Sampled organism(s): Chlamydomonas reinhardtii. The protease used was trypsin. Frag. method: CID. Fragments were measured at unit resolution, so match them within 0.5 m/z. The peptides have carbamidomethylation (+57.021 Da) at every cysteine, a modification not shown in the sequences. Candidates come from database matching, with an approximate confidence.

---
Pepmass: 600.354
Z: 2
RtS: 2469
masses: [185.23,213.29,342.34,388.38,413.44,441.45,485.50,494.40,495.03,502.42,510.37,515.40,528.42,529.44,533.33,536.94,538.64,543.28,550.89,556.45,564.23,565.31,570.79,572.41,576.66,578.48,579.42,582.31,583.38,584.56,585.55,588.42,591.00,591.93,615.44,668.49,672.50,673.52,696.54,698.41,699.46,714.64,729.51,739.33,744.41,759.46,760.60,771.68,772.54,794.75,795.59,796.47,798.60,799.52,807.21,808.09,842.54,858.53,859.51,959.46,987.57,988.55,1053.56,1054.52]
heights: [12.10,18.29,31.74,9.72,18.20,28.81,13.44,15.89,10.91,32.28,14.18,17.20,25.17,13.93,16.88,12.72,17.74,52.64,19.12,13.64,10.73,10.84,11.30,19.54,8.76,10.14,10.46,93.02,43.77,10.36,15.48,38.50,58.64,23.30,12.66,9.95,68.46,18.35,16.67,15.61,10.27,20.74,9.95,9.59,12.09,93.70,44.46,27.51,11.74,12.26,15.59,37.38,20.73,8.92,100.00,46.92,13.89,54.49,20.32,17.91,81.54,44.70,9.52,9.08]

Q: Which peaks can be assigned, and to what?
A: a2 = 185.23; b2 = 213.29; b3 = 342.34; y4 = 388.38; a4 = 413.44; b4 = 441.45; y10++ = 494.40; y5 = 502.42; b5-H2O = 510.37; b5 = 528.42; y11++ = 550.89; b6 = 585.55; p-H2O++ = 591.00; y6 = 615.44; y7 = 672.50; y7 isotope = 673.52; b7 = 698.41; y8 = 759.46; y8 isotope = 760.60; b8-NH3 = 795.59; y9 = 858.53; y9 isotope = 859.51; y10 = 987.57; y10 isotope = 988.55; b11 = 1053.56

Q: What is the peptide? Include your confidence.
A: VLEVSGINGALK
Conf.: 99%

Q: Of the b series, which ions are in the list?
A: b2, b3, b4, b5, b6, b7 and b11.

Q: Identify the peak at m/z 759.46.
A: Peak at m/z 759.46, assigned y8: the last 8 residues (SGINGALK), charge 1+.